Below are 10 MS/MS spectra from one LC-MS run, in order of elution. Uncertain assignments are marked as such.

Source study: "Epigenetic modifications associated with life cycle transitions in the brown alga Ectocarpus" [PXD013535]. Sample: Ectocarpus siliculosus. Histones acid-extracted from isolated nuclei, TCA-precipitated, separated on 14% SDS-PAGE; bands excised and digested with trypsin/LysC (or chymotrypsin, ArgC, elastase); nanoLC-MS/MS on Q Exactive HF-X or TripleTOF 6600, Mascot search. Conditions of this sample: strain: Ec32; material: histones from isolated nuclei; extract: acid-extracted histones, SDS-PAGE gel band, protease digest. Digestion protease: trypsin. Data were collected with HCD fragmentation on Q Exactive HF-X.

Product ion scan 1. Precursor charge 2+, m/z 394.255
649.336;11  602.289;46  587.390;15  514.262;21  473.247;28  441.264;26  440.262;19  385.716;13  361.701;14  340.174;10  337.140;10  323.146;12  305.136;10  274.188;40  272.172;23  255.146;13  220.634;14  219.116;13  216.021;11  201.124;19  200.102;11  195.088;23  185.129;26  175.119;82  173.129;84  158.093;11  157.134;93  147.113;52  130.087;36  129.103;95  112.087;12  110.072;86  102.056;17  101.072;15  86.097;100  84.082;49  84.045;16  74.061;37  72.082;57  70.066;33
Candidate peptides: no peptide assigned

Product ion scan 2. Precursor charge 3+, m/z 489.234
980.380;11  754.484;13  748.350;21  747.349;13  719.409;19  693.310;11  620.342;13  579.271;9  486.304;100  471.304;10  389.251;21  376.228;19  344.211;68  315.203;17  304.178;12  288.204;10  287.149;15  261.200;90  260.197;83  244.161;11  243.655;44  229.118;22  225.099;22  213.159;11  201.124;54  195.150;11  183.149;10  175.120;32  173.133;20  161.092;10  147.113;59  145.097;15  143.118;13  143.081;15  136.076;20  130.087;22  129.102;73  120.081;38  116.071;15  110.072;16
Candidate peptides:
  FRTC[+71.0371]NDGDPTLR | more likely than not, 75%
Assigned peaks: 120.081 (F immonium) | 175.120 (y1) | 243.655 (y4^2) | 287.149 (b2-NH3) | 288.204 (y2) | 304.178 (b2) | 389.251 (y3) | 486.304 (y4) | 579.271 (b4) | 693.310 (b5) | 980.380 (b8)

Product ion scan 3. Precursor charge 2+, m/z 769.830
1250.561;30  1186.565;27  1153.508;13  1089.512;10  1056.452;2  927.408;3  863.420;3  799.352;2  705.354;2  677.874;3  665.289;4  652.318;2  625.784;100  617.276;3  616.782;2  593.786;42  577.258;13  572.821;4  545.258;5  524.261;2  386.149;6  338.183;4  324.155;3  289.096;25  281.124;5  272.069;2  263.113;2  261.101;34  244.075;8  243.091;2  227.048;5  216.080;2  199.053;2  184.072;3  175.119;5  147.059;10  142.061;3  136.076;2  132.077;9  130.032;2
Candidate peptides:
  NC[+71.0371]PPEQM[+15.9949]QWYR | more likely than not, 75%
Assigned peaks: 136.076 (Y immonium) | 175.119 (y1) | 261.101 (a2) | 272.069 (b2-NH3) | 289.096 (b2) | 324.155 (internal PPE) | 338.183 (y2) | 386.149 (b3) | 524.261 (y3) | 545.258 (y8-CH4SO^2) | 577.258 (y8^2) | 593.786 (y9-CH4SO^2) | 616.782 (y9-H2O^2) | 617.276 (y9-NH3^2) | 625.784 (y9^2) | 652.318 (y4) | 799.352 (y5) | 863.420 (y6-CH4SO) | 927.408 (y6) | 1056.452 (y7) | 1089.512 (y8-CH4SO) | 1153.508 (y8) | 1186.565 (y9-CH4SO) | 1250.561 (y9)

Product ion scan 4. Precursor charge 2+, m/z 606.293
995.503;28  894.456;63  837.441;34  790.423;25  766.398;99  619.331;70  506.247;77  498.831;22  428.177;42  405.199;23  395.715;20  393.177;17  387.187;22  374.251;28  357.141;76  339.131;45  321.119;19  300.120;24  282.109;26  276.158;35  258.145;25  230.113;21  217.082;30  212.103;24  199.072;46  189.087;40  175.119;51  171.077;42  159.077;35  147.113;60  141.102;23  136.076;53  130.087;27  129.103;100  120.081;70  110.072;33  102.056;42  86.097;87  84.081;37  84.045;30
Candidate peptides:
  ESTGAFLTEEK | almost certain, 99%
Cleavages seen: 9 of 10; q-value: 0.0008; Organism: Ectocarpus siliculosus; Peptide ends: one end was not made by the enzyme
Assigned peaks: 84.045 (E-H2O immonium) | 84.081 (K-NH3 immonium) | 86.097 (L/I immonium) | 102.056 (a1) | 120.081 (F immonium) | 129.103 (y1-H2O) | 130.087 (y1-NH3) | 147.113 (y1) | 159.077 (internal TG) | 189.087 (a2) | 199.072 (b2-H2O) | 212.103 (internal TGA-H2O) | 217.082 (b2) | 230.113 (internal TGA) | 258.145 (y2-H2O) | 276.158 (y2) | 300.120 (b3-H2O) | 357.141 (b4-H2O) | 387.187 (y3-H2O) | 405.199 (y3) | 428.177 (b5-H2O) | 506.247 (y4) | 619.331 (y5) | 766.398 (y6) | 837.441 (y7) | 894.456 (y8) | 995.503 (y9)

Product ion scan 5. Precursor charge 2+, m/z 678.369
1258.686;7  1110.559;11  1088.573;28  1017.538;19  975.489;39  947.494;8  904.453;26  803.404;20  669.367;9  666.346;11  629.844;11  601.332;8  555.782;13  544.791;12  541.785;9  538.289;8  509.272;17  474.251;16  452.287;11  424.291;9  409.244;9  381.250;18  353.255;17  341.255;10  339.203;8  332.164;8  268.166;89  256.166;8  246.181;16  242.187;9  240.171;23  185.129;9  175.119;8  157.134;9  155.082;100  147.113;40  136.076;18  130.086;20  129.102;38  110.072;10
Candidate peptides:
  PGILATHQEYVK | almost certain, 99%
Cleavages seen: 11 of 11; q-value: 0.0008; Organism: Ectocarpus siliculosus; Peptide ends: one end was not made by the enzyme
Assigned peaks: 110.072 (H immonium) | 129.102 (y1-H2O) | 130.086 (y1-NH3) | 136.076 (Y immonium) | 147.113 (y1) | 155.082 (b2) | 157.134 (internal LA-CO) | 185.129 (internal LA) | 240.171 (a3) | 246.181 (y2) | 268.166 (b3) | 353.255 (a4) | 381.250 (b4) | 409.244 (y3) | 424.291 (a5) | 452.287 (b5) | 474.251 (b9^2) | 538.289 (y4) | 544.791 (y9^2) | 555.782 (b10^2) | 601.332 (y10^2) | 629.844 (y11^2) | 666.346 (y5) | 669.367 (parent-H2O^2) | 803.404 (y6) | 904.453 (y7) | 947.494 (b9) | 975.489 (y8) | 1088.573 (y9) | 1110.559 (b10) | 1258.686 (y11)

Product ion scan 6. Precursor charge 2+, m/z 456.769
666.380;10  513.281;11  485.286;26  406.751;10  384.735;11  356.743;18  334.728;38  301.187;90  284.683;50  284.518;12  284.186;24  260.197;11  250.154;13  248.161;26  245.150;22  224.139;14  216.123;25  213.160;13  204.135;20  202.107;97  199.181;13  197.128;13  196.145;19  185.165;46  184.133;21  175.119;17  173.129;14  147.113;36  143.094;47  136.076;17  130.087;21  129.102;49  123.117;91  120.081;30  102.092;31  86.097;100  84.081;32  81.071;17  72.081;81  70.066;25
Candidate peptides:
  VLH[+15.9949]FVPGK | more likely than not, 70%
Assigned peaks: 70.066 (P immonium) | 72.081 (V immonium) | 84.081 (K-NH3 immonium) | 86.097 (L/I immonium) | 120.081 (F immonium) | 129.102 (y1-H2O) | 130.087 (y1-NH3) | 147.113 (y1) | 185.165 (a2) | 204.135 (y2) | 213.160 (b2) | 301.187 (y3) | 485.286 (a4) | 513.281 (b4)

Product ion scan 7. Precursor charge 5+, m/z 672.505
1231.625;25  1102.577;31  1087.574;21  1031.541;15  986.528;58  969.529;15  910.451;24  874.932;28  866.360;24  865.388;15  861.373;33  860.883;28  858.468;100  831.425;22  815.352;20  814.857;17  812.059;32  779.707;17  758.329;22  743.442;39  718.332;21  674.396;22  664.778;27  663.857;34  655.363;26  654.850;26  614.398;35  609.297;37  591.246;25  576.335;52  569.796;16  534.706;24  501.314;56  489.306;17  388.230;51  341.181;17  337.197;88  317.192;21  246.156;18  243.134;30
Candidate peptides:
  NAGGGHYNHC[+57.0215]LFWNTLC[+57.0215]NHESSGAPSGTLAK via the M+1 peak | about even, 60%
Assigned peaks: 337.197 (y7^2) | 489.306 (y5) | 534.706 (b10^2) | 576.335 (y6) | 591.246 (b11^2) | 664.778 (b12^2) | 814.857 (b14^2) | 815.352 (b14^2 isotope)

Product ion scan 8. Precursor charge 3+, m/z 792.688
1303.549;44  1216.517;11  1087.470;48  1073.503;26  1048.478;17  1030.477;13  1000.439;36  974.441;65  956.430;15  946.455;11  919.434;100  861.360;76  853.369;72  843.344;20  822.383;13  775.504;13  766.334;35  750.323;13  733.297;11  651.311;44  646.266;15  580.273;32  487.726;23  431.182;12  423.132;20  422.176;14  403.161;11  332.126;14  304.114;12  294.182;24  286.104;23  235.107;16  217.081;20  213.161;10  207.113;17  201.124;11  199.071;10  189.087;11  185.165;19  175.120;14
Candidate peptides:
  TPLC[+71.0371]C[+57.0215]SQLVSESFSDAGNDFK | more likely than not, 70%
Assigned peaks: 185.165 (internal LV-CO) | 189.087 (internal SE-CO) | 199.071 (internal SE-H2O) | 207.113 (internal SF-CO) | 213.161 (internal LV) | 217.081 (internal SE) | 235.107 (internal SF) | 286.104 (internal SES-H2O) | 294.182 (y2) | 304.114 (internal SES) | 580.273 (y5) | 646.266 (b5) | 651.311 (y6) | 733.297 (b6) | 766.334 (y7) | 822.383 (y15^2) | 843.344 (b7-H2O) | 853.369 (y8) | 861.360 (b7) | 946.455 (a8) | 956.430 (b8-H2O) | 974.441 (b8) | 1000.439 (y9) | 1073.503 (b9) | 1087.470 (y10) | 1216.517 (y11) | 1303.549 (y12)

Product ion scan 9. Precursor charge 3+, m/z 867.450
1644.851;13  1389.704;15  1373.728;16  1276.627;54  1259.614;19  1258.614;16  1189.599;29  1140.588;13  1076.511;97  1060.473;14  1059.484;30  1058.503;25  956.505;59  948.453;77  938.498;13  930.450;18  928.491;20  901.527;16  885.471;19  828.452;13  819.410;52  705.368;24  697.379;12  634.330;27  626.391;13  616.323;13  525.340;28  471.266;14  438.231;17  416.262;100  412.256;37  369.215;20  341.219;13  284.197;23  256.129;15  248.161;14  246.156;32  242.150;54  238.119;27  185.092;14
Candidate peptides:
  AVLQITSDGAPSALSIQENAW[+31.9898]GLAR | highly likely, 90%
Cleavages seen: 18 of 24; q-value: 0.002; Organism: Ectocarpus siliculosus
Assigned peaks: 185.092 (internal PS) | 238.119 (internal APS-H2O) | 242.150 (internal LQ) | 246.156 (y2) | 256.129 (internal APS) | 284.197 (b3) | 341.219 (internal VLQ) | 369.215 (internal PSAL) | 412.256 (b4) | 416.262 (y4) | 525.340 (b5) | 626.391 (b6) | 634.330 (y5) | 705.368 (y6) | 819.410 (y7) | 828.452 (b8) | 885.471 (b9) | 930.450 (y8-H2O) | 938.498 (b10-H2O) | 948.453 (y8) | 956.505 (b10) | 1058.503 (y9-H2O) | 1059.484 (y9-NH3) | 1076.511 (y9) | 1140.588 (b12) | 1189.599 (y10) | 1258.614 (y11-H2O) | 1259.614 (y11-H2O isotope) | 1276.627 (y11) | 1389.704 (y12)

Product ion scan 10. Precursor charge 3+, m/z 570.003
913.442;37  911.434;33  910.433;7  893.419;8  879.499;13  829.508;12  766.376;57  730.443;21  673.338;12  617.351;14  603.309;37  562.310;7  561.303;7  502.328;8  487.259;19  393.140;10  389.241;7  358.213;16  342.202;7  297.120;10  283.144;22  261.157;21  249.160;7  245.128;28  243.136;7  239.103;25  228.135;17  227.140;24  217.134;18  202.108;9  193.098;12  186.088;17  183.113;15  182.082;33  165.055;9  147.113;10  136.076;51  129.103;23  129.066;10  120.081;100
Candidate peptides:
  LYKPTYLVLDILQ[+0.9840]K | highly likely, 90%
Cleavages seen: 6 of 13; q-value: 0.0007; Organism: Ectocarpus siliculosus
Assigned peaks: 129.103 (y1-H2O) | 136.076 (Y immonium) | 147.113 (y1) | 249.160 (a2) | 389.241 (y3) | 502.328 (y4) | 617.351 (y5) | 730.443 (y6) | 829.508 (y7) | 879.499 (b7)